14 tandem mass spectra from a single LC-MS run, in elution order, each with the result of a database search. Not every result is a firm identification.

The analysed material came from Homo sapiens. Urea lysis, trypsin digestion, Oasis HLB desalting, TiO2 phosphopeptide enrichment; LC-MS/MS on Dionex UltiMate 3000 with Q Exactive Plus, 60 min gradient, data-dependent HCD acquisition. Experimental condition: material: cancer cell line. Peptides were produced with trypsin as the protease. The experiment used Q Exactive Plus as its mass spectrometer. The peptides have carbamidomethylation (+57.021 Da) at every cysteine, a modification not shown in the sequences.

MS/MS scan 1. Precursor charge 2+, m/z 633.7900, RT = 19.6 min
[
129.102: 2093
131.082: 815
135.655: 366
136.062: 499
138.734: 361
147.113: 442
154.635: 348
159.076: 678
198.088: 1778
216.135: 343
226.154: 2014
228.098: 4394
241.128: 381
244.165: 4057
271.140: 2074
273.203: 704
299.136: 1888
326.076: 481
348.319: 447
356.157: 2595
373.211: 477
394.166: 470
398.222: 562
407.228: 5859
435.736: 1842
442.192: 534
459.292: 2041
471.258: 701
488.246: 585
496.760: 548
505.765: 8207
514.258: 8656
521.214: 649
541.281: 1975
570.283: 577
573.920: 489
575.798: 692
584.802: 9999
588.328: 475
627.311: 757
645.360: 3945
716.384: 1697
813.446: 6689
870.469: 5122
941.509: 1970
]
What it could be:
1. SAS(+79.97)AGPAGESKPK [confident, 99%]
Modifications: phosphorylation on S3
Error: +0.1 ppm
Protein: E3 ubiquitin-protein ligase RNF10 (RNF10, Q8N5U6)
Annotation: 147.113 is y1, 244.165 is y2, 459.292 is y4, 588.328 is y5, 645.360 is y6, 716.384 is y7, 813.446 is y8, 407.228 is y8(2+), 870.469 is y9, 435.736 is y9(2+), 941.509 is y10, 471.258 is y10(2+), 159.076 is b2, 326.076 is b3, 129.102 is y1-18, 226.154 is y2-18, 398.222 is y8-18(2+), 505.765 is y11-98(2+), 541.281 is y12-98(2+), 228.098 is b3-98, 299.136 is b4-98, 356.157 is b5-98, 131.082 is a2, 584.802 is prec-98(2+), 216.135 is int SK, 442.192 is int PAGES

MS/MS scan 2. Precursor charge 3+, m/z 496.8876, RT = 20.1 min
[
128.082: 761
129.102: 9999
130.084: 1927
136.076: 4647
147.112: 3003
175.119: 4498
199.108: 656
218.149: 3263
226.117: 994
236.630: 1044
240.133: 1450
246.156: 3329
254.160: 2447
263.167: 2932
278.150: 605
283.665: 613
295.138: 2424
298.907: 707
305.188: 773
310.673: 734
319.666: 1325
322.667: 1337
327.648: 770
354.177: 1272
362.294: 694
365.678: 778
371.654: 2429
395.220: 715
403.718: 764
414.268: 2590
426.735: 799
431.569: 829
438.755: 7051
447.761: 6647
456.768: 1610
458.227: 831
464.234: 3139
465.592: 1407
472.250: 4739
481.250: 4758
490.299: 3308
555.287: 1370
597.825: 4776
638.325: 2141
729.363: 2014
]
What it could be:
1. KEKT(+79.97)PATT(+79.97)PEAR [likely, 70%]
2. KEKTPAT(+79.97)T(+79.97)PEAR [unlikely, 15%]
These differ only in where the modification sits.
Protein: THO complex subunit 2 (THOC2, Q8NI27)
Annotation (best match): 175.119 is y1, 246.156 is y2, 472.250 is y4, 236.630 is y4(2+), 555.287 is y5-98, 278.150 is y5-98(2+), 240.133 is b2-18, 283.665 is b5-98(2+), 464.234 is prec-98(3+)

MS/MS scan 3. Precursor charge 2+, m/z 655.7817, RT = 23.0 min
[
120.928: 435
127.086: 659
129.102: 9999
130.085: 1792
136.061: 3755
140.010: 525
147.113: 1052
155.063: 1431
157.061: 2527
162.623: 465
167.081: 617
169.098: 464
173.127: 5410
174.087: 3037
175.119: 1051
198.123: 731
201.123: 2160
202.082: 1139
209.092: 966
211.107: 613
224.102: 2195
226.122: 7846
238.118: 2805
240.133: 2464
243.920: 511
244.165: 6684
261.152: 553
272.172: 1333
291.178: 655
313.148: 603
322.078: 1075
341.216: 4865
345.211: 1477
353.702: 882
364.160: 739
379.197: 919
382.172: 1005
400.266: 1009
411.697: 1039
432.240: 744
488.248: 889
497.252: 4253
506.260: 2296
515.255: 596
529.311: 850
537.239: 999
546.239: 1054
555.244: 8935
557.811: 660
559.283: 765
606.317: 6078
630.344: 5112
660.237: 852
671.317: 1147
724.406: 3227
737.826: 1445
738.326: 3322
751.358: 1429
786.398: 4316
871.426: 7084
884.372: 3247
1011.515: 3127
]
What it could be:
1. NSPQSS(+79.97)PTSTPK [likely, 70%]
2. NSPQS(+79.97)SPTSTPK [unlikely, 25%]
These differ only in where the modification sits.
Protein: Influenza virus NS1A-binding protein (IVNS1ABP, Q9Y6Y0)
Annotation (best match): 147.113 is y1, 244.165 is y2, 345.211 is y3, 432.240 is y4, 630.344 is y6, 884.372 is y8, 555.244 is y10(2+), 202.082 is b2, 129.102 is y1-18, 130.085 is y1-17, 786.398 is y8-98, 1011.515 is y10-98, 506.260 is y10-98(2+), 546.239 is y10-18(2+), 174.087 is a2, 313.148 is int SPQ

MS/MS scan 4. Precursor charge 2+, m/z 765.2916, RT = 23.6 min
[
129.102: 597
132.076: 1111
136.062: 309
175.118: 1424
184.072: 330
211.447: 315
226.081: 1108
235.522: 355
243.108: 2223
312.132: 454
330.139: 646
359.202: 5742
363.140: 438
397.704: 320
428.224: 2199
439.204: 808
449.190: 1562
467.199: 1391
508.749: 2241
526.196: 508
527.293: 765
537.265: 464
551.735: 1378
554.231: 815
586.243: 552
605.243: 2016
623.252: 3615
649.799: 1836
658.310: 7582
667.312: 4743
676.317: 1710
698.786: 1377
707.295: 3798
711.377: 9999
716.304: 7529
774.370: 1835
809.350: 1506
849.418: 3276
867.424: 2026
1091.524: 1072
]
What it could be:
1. NQSHSS(+79.97)PSVS(+79.97)PSR [probable, 95%]
2. NQSHS(+79.97)SPSVS(+79.97)PSR [unlikely, 5%]
These differ only in where the modification sits.
Modifications: phosphorylation on S6 and phosphorylation on S10
Error: -1.5 ppm
Protein: E3 ubiquitin-protein ligase RBBP6 (RBBP6, Q7Z6E9)
Annotation (best match): 175.118 is y1, 359.202 is y3, 526.196 is y4, 809.350 is y7, 243.108 is b2, 330.139 is b3, 467.199 is b4, 554.231 is b5, 428.224 is y4-98, 527.293 is y5-98, 711.377 is y7-98, 551.735 is y10-98(2+), 226.081 is b2-17, 312.132 is b3-18, 449.190 is b4-18, 623.252 is b6-98, 439.204 is a4, 716.304 is prec-98(2+)

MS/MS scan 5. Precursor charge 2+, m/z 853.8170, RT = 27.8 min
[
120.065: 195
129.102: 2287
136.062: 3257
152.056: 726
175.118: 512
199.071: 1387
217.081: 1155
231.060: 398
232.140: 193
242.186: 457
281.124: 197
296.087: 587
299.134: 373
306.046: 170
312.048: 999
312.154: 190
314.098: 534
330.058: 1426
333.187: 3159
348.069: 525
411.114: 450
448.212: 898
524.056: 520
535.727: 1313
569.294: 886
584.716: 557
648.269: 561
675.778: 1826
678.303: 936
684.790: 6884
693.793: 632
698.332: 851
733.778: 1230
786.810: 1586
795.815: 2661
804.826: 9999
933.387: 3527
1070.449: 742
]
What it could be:
1. (-17.03)-QEPGGSHGS(+79.97)ETEDTGR [probable, 95%]
Modifications: cyclisation to pyroglutamate on the N-terminus and phosphorylation on S9
Error: -1.3 ppm
Protein: G patch domain-containing protein 8 (GPATCH8, Q9UKJ3)
Annotation: 175.118 is y1, 232.140 is y2, 333.187 is y3, 448.212 is y4, 678.303 is y6, 584.716 is y10(2+), 733.778 is y14(2+), 933.387 is y9-98, 1070.449 is y10-98, 535.727 is y10-98(2+), 684.790 is y14-98(2+), 804.826 is prec-98(2+), 199.071 is int DT-18, 217.081 is int DT, 299.134 is int PGGS

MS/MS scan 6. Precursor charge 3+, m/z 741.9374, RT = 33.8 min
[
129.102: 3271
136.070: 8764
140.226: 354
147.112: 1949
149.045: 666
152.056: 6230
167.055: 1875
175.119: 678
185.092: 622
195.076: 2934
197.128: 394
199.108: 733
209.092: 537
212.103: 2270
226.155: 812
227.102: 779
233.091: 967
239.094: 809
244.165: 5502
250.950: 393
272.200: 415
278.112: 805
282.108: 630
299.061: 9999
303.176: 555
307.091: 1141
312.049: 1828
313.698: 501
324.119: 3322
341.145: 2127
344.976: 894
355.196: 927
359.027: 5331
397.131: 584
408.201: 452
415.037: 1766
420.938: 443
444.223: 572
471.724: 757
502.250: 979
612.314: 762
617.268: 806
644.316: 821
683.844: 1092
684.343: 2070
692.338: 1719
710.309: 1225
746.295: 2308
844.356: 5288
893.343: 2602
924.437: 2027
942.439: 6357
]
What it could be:
1. NPEPDS(+79.97)DEHT(+79.97)PVEDEEPK [probable, 90%]
Modifications: phosphorylation on S6 and phosphorylation on T10
Error: -1.2 ppm
Protein: NF-kappa-B-activating protein (NKAP, Q8N5F7)
Annotation: 147.112 is y1, 244.165 is y2, 502.250 is y4, 942.439 is y8, 471.724 is y8(2+), 212.103 is b2, 341.145 is b3, 129.102 is y1-18, 226.155 is y2-18, 355.196 is y3-18, 924.437 is y8-18, 893.343 is y15-98(2+), 195.076 is b2-17, 324.119 is b3-17

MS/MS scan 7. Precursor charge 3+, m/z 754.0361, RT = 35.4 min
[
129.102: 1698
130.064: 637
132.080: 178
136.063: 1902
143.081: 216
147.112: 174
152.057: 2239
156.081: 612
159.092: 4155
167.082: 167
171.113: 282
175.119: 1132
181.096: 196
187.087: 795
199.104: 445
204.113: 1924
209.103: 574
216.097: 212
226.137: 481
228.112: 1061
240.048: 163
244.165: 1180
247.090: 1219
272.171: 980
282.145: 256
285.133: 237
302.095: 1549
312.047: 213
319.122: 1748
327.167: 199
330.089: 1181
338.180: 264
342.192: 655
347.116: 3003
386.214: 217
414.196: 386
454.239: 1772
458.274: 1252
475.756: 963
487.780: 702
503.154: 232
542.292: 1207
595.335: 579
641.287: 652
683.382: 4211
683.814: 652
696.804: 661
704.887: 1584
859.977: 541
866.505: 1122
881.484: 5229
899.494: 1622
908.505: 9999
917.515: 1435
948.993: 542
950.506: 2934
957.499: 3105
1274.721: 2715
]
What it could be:
1. WCPTTNKPVKS(+79.97)PTPTVNPR [confident, 99%]
Modifications: phosphorylation on S11
Error: -0.3 ppm
Protein: HMG box transcription factor BBX (BBX, Q8WY36)
Annotation: 175.119 is y1, 272.171 is y2, 386.214 is y3, 683.382 is y6, 342.192 is y6(2+), 881.484 is y8, 957.499 is y17(2+), 347.116 is b2, 950.506 is y9-98, 475.756 is y9-98(2+), 1274.721 is y12-98, 859.977 is y16-98(2+), 908.505 is y17-98(2+), 319.122 is a2, 216.097 is int TN, 414.196 is int PTTN, 542.292 is int PTTNK, 159.092 is immonium W

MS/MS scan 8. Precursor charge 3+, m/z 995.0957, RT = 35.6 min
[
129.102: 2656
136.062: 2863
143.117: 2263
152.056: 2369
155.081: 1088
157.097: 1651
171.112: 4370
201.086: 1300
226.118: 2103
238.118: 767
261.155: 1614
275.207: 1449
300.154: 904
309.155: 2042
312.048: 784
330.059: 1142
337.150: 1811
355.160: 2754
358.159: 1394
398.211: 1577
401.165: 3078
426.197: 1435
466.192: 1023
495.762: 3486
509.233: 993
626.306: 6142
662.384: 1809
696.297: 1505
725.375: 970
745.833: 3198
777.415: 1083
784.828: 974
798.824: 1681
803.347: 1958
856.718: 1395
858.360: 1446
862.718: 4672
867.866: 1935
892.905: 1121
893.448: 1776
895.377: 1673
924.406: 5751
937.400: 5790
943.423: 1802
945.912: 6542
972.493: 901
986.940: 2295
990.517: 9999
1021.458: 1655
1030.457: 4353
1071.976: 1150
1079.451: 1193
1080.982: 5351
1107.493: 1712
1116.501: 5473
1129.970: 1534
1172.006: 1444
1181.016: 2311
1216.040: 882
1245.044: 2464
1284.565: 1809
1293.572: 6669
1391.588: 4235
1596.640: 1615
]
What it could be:
1. VAEPGAEATSSTGEESGS(+79.97)EHPPAVPMHNK [possible, 55%]
2. VAEPGAEATSSTGEES(+79.97)GSEHPPAVPMHNK [possible, 40%]
These differ only in where the modification sits.
Protein: Ribosomal RNA processing protein 1 homolog B (RRP1B, Q14684)
Annotation (best match): 261.155 is y2, 398.211 is y3, 626.306 is y5, 725.375 is y6, 990.517 is y9, 495.762 is y9(2+), 1079.451 is y20(2+), 895.377 is y26(3+), 171.112 is b2, 300.154 is b3, 129.102 is y1-18, 892.905 is y17-98(2+), 943.423 is y18-98(2+), 986.940 is y19-98(2+), 1030.457 is y20-98(2+), 1116.501 is y22-98(2+), 1181.016 is y23-98(2+), 1245.044 is y25-98(2+), 1293.572 is y26-98(2+), 143.117 is a2, 155.081 is int PG, 201.086 is int AE, 226.118 is int PGA, 355.160 is int AEPG, 426.197 is int PGAEA

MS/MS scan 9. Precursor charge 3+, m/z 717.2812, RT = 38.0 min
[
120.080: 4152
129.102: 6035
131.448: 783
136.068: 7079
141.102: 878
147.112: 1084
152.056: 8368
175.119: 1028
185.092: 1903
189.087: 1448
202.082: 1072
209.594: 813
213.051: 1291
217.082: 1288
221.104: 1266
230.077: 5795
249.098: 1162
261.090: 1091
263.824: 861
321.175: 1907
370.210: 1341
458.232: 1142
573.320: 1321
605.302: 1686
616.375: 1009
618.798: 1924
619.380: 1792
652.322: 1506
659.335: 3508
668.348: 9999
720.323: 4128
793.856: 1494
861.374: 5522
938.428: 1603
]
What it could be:
1. DNTPS(+79.97)GKSDDDFADFHSSK [possible, 60%]
2. DNTPSGKS(+79.97)DDDFADFHSSK [unlikely, 15%]
3. DNT(+79.97)PSGKSDDDFADFHSSK [unlikely, 10%]
These differ only in where the modification sits.
Protein: Synergin gamma (SYNRG, Q9UMZ2)
Annotation (best match): 147.112 is y1, 321.175 is y3, 458.232 is y4, 605.302 is y5, 720.323 is y6, 938.428 is y8, 230.077 is b2, 129.102 is y1-18, 221.104 is y4-17(2+), 861.374 is y16-98(2+), 213.051 is b2-17, 202.082 is a2, 120.080 is immonium F

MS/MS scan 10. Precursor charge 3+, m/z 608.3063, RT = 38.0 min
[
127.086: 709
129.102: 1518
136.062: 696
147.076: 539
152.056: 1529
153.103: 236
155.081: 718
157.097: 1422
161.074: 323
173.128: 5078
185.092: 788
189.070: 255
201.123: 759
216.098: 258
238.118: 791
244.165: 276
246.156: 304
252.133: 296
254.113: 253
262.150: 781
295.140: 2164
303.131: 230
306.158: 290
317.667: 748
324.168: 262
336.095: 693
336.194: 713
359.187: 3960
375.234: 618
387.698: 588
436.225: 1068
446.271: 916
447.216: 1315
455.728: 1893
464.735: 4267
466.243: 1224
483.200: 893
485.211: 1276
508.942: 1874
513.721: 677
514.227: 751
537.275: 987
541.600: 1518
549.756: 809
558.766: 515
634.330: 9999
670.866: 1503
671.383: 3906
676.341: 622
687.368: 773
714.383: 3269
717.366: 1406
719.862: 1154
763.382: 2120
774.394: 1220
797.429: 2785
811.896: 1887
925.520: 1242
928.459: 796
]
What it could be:
1. SLPSSSQLKGS(+79.97)PQAISR [confident, 99%]
Modifications: phosphorylation on S11
Error: -0.8 ppm
Protein: Protein ELYS (AHCTF1, Q8WYP5)
Annotation: 262.150 is y2, 375.234 is y3, 446.271 is y4, 671.383 is y6, 336.194 is y6(2+), 676.341 is y12(2+), 811.896 is y15(2+), 541.600 is y15(3+), 201.123 is b2, 797.429 is y8-98, 925.520 is y9-98, 670.866 is y13-98(2+), 714.383 is y14-98(2+), 173.128 is a2, 303.131 is int SSQ

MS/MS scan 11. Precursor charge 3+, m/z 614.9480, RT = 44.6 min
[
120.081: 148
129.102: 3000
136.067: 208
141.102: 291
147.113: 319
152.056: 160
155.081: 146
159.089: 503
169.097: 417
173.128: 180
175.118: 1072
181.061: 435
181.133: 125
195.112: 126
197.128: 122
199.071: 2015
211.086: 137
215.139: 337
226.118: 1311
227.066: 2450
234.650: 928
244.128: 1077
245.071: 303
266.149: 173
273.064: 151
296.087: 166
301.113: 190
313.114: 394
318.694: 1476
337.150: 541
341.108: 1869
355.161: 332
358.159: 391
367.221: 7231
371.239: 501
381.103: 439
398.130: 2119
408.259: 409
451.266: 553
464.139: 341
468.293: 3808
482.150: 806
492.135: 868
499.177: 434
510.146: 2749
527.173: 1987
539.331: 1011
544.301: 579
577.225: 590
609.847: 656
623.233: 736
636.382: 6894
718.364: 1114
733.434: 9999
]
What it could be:
1. (+42.01)-S(+79.97)DNGELEDKPPAPPVR [confident, 99%]
Modifications: acetylation on the N-terminus and phosphorylation on S1
Error: +1.4 ppm
Protein: Serine/threonine-protein kinase PAK 2 (PAK2, Q13177)
Annotation: 175.118 is y1, 371.239 is y3, 468.293 is y4, 234.650 is y4(2+), 539.331 is y5, 636.382 is y6, 318.694 is y6(2+), 733.434 is y7, 367.221 is y7(2+), 609.847 is y11(2+), 451.266 is y4-17, 544.301 is y10-18(2+), 227.066 is b2-98, 341.108 is b3-98, 398.130 is b4-98, 527.173 is b5-98, 141.102 is int PA-28, 169.097 is int PA, 195.112 is int PP, 197.128 is int PV, 244.128 is int DK, 266.149 is int PPA, 301.113 is int NGE, 358.159 is int LED

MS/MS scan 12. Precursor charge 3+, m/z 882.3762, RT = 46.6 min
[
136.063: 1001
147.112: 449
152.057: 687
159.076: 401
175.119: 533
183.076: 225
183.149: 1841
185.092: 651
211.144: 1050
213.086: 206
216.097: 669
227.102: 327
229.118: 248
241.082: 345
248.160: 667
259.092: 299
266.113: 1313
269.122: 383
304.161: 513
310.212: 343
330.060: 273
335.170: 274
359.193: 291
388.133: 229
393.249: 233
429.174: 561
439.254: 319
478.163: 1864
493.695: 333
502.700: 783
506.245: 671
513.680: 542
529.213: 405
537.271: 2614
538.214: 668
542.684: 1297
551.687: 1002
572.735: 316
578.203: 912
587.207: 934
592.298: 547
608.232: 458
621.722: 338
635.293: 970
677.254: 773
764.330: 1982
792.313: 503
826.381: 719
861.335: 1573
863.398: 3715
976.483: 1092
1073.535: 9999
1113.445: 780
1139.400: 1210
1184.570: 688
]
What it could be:
1. (+42.01)-AAPEEHDS(+79.97)PTEASQPIVEEEETK [probable, 90%]
Modifications: acetylation on the N-terminus and phosphorylation on S8
Error: +0.1 ppm
Protein: Probable ATP-dependent RNA helicase DDX47 (DDX47, Q9H0S4)
Annotation: 147.112 is y1, 248.160 is y2, 506.245 is y4, 635.293 is y5, 764.330 is y6, 863.398 is y7, 976.483 is y8, 1073.535 is y9, 537.271 is y9(2+), 185.092 is b2, 792.313 is b7, 359.193 is y3-18, 1184.570 is y10-17, 592.298 is y10-18(2+), 861.335 is b8-98, 1139.400 is b10-18, 159.076 is int AS, 183.149 is int PI-28, 211.144 is int PI, 216.097 is int SQ, 227.102 is int PE, 229.118 is int VE, 241.082 is int EE-18, 259.092 is int EE, 310.212 is int PIV, 388.133 is int EEE, 439.254 is int PIVE, 608.232 is int PEEHD

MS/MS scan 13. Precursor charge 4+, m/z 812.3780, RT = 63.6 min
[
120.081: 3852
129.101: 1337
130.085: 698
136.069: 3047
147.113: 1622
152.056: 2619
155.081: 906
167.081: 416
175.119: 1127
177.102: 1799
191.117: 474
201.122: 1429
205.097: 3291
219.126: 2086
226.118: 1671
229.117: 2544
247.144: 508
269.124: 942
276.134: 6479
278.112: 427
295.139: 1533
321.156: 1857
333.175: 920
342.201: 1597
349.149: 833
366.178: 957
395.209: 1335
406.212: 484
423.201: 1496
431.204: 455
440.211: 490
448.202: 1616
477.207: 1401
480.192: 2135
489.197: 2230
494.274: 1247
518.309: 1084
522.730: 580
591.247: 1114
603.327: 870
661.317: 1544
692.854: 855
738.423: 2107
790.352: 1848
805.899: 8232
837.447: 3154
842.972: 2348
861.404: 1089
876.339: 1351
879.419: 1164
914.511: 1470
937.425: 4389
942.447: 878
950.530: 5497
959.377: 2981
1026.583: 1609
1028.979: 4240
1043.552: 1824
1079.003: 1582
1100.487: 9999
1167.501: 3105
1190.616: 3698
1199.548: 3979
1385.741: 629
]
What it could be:
1. RFS(+79.97)FSGNTLVSSSADPEGHFETPIWIER [possible, 50%]
2. RFSFS(+79.97)GNTLVSSSADPEGHFETPIWIER [possible, 40%]
These differ only in where the modification sits.
Protein: Neutral alpha-glucosidase AB (GANAB, Q14697)
Annotation (best match): 175.119 is y1, 603.327 is y4, 914.511 is y7, 1043.552 is y8, 1190.616 is y9, 692.854 is y11(2+), 805.899 is y13(2+), 942.447 is y16(2+), 1079.003 is y19(2+), 876.339 is b7, 489.197 is b8(2+), 879.419 is b8-98, 959.377 is b8-18, 440.211 is b8-98(2+), 480.192 is b8-18(2+), 120.081 is immonium F

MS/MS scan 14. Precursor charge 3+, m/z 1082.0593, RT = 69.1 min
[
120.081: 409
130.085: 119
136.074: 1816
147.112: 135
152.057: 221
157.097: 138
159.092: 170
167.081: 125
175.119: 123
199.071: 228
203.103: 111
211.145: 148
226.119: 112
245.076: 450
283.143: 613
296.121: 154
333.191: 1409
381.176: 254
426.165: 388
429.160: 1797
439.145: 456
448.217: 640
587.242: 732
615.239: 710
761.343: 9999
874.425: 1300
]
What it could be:
1. YFDTNS(+79.97)EVEEES(+79.97)EEDEDYIPSEDWK [unlikely, 30%]
2. YFDT(+79.97)NSEVEEES(+79.97)EEDEDYIPSEDWK [unlikely, 15%]
3. YFDT(+79.97)NS(+79.97)EVEEESEEDEDYIPSEDWK [unlikely, 15%]
4. YFDTNSEVEEES(+79.97)EEDEDY(+79.97)IPSEDWK [unlikely, 10%]
These differ only in where the modification sits.
Annotation (best match): 147.112 is y1, 333.191 is y2, 448.217 is y3, 761.343 is y6, 381.176 is y6(2+), 874.425 is y7, 426.165 is b3, 130.085 is y1-17, 283.143 is a2, 211.145 is int IP, 245.076 is int ED, 429.160 is int PSED, 615.239 is int PSEDW, 120.081 is immonium F, 136.074 is immonium Y, 159.092 is immonium W